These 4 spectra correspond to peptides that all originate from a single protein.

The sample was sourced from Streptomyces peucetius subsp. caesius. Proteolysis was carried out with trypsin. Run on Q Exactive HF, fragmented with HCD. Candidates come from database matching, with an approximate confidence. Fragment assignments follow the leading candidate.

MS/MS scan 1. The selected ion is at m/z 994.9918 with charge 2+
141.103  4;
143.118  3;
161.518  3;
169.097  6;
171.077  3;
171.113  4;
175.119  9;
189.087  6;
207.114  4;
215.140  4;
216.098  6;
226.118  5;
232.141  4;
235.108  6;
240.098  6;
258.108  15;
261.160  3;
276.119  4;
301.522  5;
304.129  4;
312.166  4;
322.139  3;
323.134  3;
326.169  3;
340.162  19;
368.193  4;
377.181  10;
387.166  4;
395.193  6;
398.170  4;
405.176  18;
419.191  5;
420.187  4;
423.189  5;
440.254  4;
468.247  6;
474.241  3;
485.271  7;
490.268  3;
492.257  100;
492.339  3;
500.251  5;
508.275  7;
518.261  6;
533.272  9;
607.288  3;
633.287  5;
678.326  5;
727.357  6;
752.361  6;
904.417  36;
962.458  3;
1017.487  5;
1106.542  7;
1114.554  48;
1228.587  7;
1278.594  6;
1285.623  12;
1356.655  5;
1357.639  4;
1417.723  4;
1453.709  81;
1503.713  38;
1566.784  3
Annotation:
175.119  y1
232.141  y2
492.257  y4
607.288  y5
678.326  y6
904.417  y8
1114.554  y10
1228.587  y11
1285.623  y12
1356.655  y13
1453.709  y14
727.357  y14^2
1566.784  y15
189.087  b2
276.119  b3
423.189  b4
500.251  y9-H2O^2
171.077  b2-H2O
258.108  b3-H2O
405.176  b4-H2O
518.261  b5-H2O
395.193  a4
141.103  int. PA-CO
169.097  int. PA
207.114  int. SF-CO
226.118  int. PAG
235.108  int. SF
261.160  int. FL
304.129  int. SSF-H2O
322.139  int. SSF
340.162  int. PAGN
508.275  int. PLPEA
Peptide call: TSSFLPAGNPLPEADPYGR - 99%

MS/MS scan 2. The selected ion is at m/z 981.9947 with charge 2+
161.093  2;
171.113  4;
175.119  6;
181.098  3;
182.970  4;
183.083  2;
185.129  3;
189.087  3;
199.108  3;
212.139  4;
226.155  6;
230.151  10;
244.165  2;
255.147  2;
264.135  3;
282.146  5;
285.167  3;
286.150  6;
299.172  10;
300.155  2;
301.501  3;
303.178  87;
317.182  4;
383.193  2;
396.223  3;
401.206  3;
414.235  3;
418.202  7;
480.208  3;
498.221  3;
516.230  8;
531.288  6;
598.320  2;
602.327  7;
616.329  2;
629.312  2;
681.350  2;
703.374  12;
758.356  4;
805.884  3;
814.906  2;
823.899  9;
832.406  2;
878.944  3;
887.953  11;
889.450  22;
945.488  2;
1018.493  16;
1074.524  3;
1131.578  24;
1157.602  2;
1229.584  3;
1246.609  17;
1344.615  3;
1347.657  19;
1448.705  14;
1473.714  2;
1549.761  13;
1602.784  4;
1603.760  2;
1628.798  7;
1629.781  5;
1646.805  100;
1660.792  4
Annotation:
175.119  y1
303.178  y2
418.202  y3
531.288  y4
602.327  y5
703.374  y6
889.450  y7
1018.493  y8
1131.578  y9
1246.609  y10
1347.657  y11
1448.705  y12
1549.761  y13
1646.805  y14
823.899  y14^2
887.953  y15^2
189.087  b2
317.182  b3
414.235  b4
616.329  b6
832.406  b8
945.488  b9
1074.524  b10
1660.792  b15
285.167  y2-H2O
286.150  y2-NH3
1229.584  y10-NH3
1628.798  y14-H2O
1629.781  y14-NH3
814.906  y14-H2O^2
878.944  y15-H2O^2
299.172  b3-H2O
300.155  b3-NH3
396.223  b4-H2O
598.320  b6-H2O
161.093  a2
171.113  int. PT-CO
181.098  int. PT-H2O
185.129  int. AL
199.108  int. PT
212.139  int. TK-H2O
226.155  int. KP
230.151  int. TK
401.206  int. PTTT
516.230  int. PTTTD
629.312  int. PTTTDL
Peptide call: STKPTTTDLEWTALDQR - 99%

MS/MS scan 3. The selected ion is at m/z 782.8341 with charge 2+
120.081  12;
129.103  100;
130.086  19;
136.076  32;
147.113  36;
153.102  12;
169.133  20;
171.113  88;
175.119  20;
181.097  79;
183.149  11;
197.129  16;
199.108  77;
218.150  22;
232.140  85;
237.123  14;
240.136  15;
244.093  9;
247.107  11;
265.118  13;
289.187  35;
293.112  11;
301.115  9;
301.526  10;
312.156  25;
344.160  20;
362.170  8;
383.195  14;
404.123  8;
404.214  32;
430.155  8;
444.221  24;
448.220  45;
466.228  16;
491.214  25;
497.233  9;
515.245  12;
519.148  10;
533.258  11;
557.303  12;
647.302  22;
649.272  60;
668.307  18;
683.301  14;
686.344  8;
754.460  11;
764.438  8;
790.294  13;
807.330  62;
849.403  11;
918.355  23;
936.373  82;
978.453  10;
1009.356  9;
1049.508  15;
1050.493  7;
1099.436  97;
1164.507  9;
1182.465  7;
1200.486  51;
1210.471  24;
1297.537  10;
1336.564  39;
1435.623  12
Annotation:
147.113  y1
218.150  y2
289.187  y3
404.214  y4
533.258  y5
647.302  y6
807.330  y7
936.373  y8
1099.436  y9
1200.486  y10
1297.537  y11
649.272  y11^2
466.228  b5
129.103  y1-H2O
130.086  y1-NH3
515.245  y5-H2O
1182.465  y10-H2O
1435.623  y13-H2O
448.220  b5-H2O
240.136  a3
169.133  int. VP-CO
171.113  int. PT-CO
181.097  int. PT-H2O
197.129  int. VP
199.108  int. PT
237.123  int. TY-CO
244.093  int. NE
247.107  int. TY-H2O
265.118  int. TY
293.112  int. YE
344.160  int. PTY-H2O
362.170  int. PTY
404.123  int. EC[Carbamidomethyl]N
430.155  int. NEDA
491.214  int. PTYE
519.148  int. C[Carbamidomethyl]NED
136.076  Y immonium
Peptide call: [Gln->pyro-Glu]-QGVPTYEC[Carbamidomethyl]NEDAAK - 99%

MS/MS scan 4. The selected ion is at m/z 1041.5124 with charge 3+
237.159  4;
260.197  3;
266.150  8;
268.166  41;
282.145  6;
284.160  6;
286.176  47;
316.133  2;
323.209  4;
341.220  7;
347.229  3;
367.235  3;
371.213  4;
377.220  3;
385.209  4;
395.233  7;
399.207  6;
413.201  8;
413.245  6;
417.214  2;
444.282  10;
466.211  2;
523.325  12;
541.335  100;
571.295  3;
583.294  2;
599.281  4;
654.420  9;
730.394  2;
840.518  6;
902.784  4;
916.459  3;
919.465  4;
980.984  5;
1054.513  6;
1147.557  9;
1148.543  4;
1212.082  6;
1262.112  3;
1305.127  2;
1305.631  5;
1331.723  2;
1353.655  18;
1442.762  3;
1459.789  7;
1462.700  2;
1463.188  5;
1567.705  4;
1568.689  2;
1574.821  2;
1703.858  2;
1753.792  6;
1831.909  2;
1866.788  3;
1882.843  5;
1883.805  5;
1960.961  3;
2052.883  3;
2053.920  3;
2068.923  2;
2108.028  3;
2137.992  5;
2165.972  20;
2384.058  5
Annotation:
260.197  y2
347.229  y3
444.282  y4
541.335  y5
654.420  y6
840.518  y8
1331.723  y12
1459.789  y13
730.394  y13^2
1574.821  y14
1831.909  y16
916.459  y16^2
1960.961  y17
980.984  y17^2
2108.028  y18
1054.513  y18^2
1147.557  y19^2
1212.082  y20^2
1305.127  y22^2
1353.655  y23^2
1462.700  y25^2
286.176  b3
417.214  b4
523.325  y5-H2O
1442.762  y13-NH3
268.166  b3-H2O
399.207  b4-H2O
583.294  b6-H2O
266.150  int. PSV-H2O
282.145  int. PPS
284.160  int. PSV
316.133  int. SMP
413.201  int. PSVE
599.281  int. PSVEW
1305.631  y22^2+i
Peptide call: VVSMPSVEWFEEQDQGYRDSVLPPSLK - 99%

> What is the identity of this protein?
Transketolase (tkt, A0ABY6I696).

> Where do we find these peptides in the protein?
STKPTTTDLEWTALDQR (2-18), TSSFLPAGNPLPEADPYGR (409-427), QGVPTYECNEDAAK (551-564), VVSMPSVEWFEEQDQGYRDSVLPPSLK (607-633).

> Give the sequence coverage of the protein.
The protein has 695 residues and they cover 77 of them (11%).